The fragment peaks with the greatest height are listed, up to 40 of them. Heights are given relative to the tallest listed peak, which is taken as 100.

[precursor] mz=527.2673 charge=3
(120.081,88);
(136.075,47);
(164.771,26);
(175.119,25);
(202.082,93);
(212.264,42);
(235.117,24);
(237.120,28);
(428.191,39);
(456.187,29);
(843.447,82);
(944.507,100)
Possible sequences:
1) SNVATYTGLFDHVR	90%
Modifications: none; Molecular formula: C70H106N20O22; Calculated monoisotopic mass: 1578.7791 Da; Backbone bonds with an ion: 4 of 13; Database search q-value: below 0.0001; Measured neutral mass: 1578.780 Da
Peak assignments:
944.507  y(8)
202.082  b(2)
120.081  immonium F
843.447  y(7)
136.075  immonium Y
175.119  y(1)

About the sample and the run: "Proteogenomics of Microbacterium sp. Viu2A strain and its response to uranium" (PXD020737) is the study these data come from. The sample was taken from Microbacterium sp. The sample: strain: Viu2A. The peptides result from digestion with trypsin. These spectra were measured on Q Exactive HF.